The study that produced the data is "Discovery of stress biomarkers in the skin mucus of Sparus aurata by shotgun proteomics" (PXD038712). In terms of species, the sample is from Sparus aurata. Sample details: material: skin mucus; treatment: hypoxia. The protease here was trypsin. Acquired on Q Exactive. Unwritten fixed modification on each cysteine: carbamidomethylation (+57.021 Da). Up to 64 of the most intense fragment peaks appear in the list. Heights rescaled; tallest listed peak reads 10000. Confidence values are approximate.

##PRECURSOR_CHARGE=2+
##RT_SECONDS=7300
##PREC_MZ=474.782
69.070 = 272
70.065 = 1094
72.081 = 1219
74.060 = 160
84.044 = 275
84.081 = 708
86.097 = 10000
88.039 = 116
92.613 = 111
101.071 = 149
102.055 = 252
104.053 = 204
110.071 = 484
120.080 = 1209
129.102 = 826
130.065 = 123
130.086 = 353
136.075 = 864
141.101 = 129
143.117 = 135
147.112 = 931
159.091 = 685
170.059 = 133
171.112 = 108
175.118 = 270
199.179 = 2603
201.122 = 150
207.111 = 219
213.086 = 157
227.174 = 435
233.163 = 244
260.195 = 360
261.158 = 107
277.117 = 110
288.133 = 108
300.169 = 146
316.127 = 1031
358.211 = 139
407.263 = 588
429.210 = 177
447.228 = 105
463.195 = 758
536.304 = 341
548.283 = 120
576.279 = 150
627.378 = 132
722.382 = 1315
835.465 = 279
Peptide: IIWEFIK
Match probability: 99%
Runners-up: n/a
Formula: C49H73N9O10
Monoisotopic mass: 947.5480 Da
Intensity explained: 78%
Order not fixed by the main ion series: none
Peak identities:
86.10: imm(L/I)
199.18: a2
722.38: y5
120.08: imm(F)
316.13: int. WE
147.11: y1
129.10: y1-18
463.20: int. WEF
84.08: imm(K-17)
159.09: imm(W)
407.26: y3
227.17: b2
260.20: y2
130.09: y1-17
536.30: y4
835.47: y6
84.04: imm(E-18)
102.06: imm(E)
233.16: int. FI-28
429.21: int. IWE
576.28: int. IWEF
300.17: int. IW
277.12: int. EF
288.13: int. WE-28
261.16: int. FI